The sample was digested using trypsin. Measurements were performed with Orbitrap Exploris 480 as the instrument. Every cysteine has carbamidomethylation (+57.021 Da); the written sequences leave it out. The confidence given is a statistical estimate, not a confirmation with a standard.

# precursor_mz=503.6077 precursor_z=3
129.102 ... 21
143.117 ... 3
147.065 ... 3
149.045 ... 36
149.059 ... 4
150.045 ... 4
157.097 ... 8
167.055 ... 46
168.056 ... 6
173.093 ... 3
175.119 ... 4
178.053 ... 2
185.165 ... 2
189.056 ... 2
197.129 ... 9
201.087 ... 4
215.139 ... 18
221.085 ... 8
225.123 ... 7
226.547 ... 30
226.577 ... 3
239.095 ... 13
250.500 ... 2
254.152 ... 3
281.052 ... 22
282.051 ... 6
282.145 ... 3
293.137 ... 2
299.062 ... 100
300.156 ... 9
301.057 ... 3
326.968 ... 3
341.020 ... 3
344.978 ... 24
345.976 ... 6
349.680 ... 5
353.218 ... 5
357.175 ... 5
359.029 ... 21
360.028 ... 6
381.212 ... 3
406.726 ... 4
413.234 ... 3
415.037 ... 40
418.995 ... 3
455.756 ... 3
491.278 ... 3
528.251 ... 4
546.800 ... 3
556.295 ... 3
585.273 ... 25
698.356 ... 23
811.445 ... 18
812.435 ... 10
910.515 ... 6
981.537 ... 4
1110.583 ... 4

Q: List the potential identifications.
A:
1) ELGVEAVIIGHSER, probability 99%

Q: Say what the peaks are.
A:
175.119,y1
215.139,a2
225.123,b2-H2O
282.145,b3-H2O
293.137,y5 2+
300.156,b3
349.680,y6 2+
357.175,internal-GVEA
381.212,b4-H2O
455.756,y8 2+
491.278,y9 2+
528.251,y4
546.800,y10-H2O 2+
585.273,y5
698.356,y6
811.445,b8
910.515,y8
981.537,y9
1110.583,y10

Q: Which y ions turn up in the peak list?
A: y1, y4, y5, y6, y8, y9 and y10.

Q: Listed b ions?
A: b3 and b8.

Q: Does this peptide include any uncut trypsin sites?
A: No site was missed.

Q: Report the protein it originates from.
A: Triosephosphate isomerase (tpiA, A0A1M7T648), residues 74 to 87.